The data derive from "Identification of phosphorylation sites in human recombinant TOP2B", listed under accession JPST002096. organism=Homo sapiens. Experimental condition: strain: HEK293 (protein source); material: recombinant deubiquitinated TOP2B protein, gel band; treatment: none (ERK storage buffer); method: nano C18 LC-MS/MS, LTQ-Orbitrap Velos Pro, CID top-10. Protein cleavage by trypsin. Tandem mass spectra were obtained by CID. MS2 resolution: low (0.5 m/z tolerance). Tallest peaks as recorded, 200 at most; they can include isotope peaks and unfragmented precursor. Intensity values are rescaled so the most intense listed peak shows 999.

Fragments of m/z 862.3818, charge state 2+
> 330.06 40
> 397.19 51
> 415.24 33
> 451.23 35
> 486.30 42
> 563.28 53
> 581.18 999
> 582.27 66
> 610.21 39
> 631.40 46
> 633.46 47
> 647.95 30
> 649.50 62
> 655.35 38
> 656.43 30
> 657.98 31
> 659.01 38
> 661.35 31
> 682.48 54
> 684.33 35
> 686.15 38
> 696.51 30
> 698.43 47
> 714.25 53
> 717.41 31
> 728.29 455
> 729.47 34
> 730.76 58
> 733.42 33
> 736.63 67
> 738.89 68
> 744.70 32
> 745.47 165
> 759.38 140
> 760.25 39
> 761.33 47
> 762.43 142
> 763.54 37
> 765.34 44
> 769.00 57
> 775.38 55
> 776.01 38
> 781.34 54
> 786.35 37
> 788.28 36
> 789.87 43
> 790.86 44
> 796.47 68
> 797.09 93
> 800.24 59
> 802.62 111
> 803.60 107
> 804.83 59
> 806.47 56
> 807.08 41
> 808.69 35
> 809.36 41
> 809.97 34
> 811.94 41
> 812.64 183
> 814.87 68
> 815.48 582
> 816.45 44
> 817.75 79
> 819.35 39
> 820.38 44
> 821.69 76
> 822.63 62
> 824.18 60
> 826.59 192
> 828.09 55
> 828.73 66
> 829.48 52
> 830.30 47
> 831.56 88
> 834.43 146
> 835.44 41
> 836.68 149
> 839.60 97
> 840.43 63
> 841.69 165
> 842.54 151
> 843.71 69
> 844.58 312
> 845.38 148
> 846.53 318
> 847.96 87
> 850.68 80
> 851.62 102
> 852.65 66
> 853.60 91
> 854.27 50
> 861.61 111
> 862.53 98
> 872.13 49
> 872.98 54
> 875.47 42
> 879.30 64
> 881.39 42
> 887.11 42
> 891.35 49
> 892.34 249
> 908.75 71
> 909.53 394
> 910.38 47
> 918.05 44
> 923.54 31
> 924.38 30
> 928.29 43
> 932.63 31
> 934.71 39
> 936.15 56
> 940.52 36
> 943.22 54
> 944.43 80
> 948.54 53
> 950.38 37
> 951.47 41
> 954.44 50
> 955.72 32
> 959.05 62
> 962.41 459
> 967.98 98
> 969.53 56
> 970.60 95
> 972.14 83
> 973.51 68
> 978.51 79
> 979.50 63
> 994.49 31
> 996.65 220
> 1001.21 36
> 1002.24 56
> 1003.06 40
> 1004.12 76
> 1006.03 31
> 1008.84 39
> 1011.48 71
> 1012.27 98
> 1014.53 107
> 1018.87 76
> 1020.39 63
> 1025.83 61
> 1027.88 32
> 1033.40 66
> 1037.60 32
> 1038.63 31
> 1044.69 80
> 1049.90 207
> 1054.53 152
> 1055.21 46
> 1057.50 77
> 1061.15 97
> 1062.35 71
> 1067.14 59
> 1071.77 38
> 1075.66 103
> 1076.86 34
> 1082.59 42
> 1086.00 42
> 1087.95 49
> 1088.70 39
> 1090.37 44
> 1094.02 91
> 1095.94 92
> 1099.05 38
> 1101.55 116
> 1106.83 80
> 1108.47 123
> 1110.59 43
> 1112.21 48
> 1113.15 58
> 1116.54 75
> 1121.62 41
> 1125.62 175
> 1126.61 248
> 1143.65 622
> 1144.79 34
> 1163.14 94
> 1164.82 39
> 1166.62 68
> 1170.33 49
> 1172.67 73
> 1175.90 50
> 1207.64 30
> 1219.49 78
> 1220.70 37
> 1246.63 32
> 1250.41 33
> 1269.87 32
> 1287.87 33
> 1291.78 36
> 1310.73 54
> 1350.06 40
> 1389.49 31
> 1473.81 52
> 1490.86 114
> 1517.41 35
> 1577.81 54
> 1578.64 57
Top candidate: SQDFGNLFSFPSYSQ (99%)
Modifications: none
Chemical formula: C79H106N18O26
Monoisotopic mass: 1722.7526 Da
Share of listed intensity explained: 33%
Bonds covered: 9 of 14
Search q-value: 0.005
Taxon: Homo sapiens
Matched peaks: y3 (397.19); y5 (581.18); y5+i (582.27); b6-H2O (631.40); y6 (728.29); y6+i (729.47); b7-NH3 (745.47); b7 (762.43); b7+i (763.54); y7 (815.48); y7+i (816.45); precursor-H2O²⁺ (853.60); b8-NH3 (892.34); b8 (909.53); b8+i (910.38); y8 (962.41); b9-H2O (978.51); b9 (996.65); y9 (1075.66); b10-H2O (1125.62); b10-NH3 (1126.61); b10 (1143.65); b10+i (1144.79); y11 (1246.63); b13 (1490.86); b14 (1577.81); b14+i (1578.64)